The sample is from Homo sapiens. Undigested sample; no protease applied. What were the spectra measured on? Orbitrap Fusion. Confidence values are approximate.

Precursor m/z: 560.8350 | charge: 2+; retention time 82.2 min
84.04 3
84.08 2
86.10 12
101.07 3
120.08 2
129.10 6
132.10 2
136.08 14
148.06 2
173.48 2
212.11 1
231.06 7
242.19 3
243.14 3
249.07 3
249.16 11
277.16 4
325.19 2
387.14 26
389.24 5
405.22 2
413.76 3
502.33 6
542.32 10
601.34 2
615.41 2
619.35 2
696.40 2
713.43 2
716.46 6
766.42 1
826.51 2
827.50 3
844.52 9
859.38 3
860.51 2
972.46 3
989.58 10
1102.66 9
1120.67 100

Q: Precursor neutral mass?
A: 1119.655 Da, calculated as (m/z − 1.00728) × 2.

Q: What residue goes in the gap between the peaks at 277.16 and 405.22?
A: The gap comes to 128.06. The residue that fits is glutamine (Q), residue mass 128.06.

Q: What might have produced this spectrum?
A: YLQTILKEL, 0.99

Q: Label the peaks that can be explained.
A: 132.10 [y1] | 389.24 [y3] | 502.33 [y4] | 615.41 [y5] | 716.46 [y6] | 844.52 [y7] | 277.16 [b2] | 405.22 [b3] | 619.35 [b5] | 989.58 [b8] | 243.14 [y2-H2O] | 826.51 [y7-H2O] | 827.50 [y7-NH3] | 413.76 [y7-H2O++] | 601.34 [b5-H2O] | 249.16 [a2] | 1120.67 [precursor] | 84.04 [immonium E-H2O] | 84.08 [immonium K-NH3] | 86.10 [immonium L/I] | 101.07 [immonium Q] | 136.08 [immonium Y]

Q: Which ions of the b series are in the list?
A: b2, b3, b5 and b8.

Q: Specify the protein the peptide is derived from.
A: PC-esterase domain-containing protein 1B (PCED1B, Q96HM7), residues 101 to 109.